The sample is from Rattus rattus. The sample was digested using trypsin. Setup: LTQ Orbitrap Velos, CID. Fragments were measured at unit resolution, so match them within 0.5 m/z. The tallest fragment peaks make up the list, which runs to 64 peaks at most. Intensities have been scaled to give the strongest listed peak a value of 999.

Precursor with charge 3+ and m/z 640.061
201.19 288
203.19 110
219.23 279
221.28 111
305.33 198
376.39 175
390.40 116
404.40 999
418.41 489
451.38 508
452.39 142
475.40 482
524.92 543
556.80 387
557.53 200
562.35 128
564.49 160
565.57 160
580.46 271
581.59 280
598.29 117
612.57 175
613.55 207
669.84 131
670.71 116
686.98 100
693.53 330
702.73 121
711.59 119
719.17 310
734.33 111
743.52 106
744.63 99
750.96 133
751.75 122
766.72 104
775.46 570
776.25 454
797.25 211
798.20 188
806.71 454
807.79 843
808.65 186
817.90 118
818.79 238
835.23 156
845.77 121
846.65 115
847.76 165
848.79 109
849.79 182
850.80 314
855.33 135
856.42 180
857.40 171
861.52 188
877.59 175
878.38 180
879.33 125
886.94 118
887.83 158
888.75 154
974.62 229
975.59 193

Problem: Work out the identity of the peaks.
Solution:
451.38  y1
418.41  b1
806.71  y4
556.80  b4++
693.53  y3
580.46  y2
613.55  b5++
452.39  y1 13C
750.96  y7++
390.40  a1

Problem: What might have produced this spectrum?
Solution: [iTRAQ8plex]-IM[Oxidation]K[iTRAQ8plex]DILEK[iTRAQ8plex]
Estimated probability: 0.98

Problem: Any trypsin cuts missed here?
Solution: 1 altogether: after K3.